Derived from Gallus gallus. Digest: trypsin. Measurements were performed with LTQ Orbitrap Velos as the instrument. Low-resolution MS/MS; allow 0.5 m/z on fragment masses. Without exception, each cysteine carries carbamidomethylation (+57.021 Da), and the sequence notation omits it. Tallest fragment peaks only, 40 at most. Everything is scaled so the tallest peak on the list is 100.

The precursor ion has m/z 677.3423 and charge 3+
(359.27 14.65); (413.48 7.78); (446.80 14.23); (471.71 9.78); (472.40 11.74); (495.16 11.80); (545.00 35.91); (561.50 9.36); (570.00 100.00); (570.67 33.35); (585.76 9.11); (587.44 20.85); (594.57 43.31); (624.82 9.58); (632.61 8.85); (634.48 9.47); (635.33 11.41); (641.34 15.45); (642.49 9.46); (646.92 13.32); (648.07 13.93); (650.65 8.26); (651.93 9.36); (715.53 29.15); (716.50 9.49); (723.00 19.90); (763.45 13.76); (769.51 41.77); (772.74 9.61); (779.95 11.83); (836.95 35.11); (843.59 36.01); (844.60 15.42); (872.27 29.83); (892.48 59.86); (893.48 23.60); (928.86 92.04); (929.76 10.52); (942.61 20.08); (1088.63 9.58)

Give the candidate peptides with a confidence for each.
RM(+15.99)ECGLEPVVQQDIAIR
Certainty: 99%

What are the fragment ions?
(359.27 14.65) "y3"; (413.48 7.78) "y7-H2O 2+"; (446.80 14.23) "b7 2+"; (471.71 9.78) "?"; (472.40 11.74) "y4"; (495.16 11.80) "b8 2+"; (545.00 35.91) "b9 2+"; (561.50 9.36) "?"; (570.00 100.00) "y10 2+"; (570.67 33.35) "?"; (585.76 9.11) "?"; (587.44 20.85) "y5"; (594.57 43.31) "b10 2+"; (624.82 9.58) "?"; (632.61 8.85) "?"; (634.48 9.47) "y11 2+"; (635.33 11.41) "?"; (641.34 15.45) "?"; (642.49 9.46) "?"; (646.92 13.32) "?"; (648.07 13.93) "?"; (650.65 8.26) "?"; (651.93 9.36) "?"; (715.53 29.15) "y6"; (716.50 9.49) "y6 iso1"; (723.00 19.90) "?"; (763.45 13.76) "b6"; (769.51 41.77) "?"; (772.74 9.61) "?"; (779.95 11.83) "b13 2+"; (836.95 35.11) "?"; (843.59 36.01) "y7"; (844.60 15.42) "y7 iso1"; (872.27 29.83) "b15 2+"; (892.48 59.86) "b7"; (893.48 23.60) "b7 iso1"; (928.86 92.04) "b16 2+"; (929.76 10.52) "?"; (942.61 20.08) "y8"; (1088.63 9.58) "b9"

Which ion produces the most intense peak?
The ion at m/z 570.00 is y10 2+, corresponding to the last 10 residues (PVVQQDIAIR), charge 2+.

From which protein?
Ig mu chain C region (P01875), residues 202 to 218 (shared; other genes: 1).

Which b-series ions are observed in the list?
b6, b7, b8, b9, b10, b13, b15 and b16.

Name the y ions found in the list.
y3, y4, y5, y6, y7, y8, y10 and y11.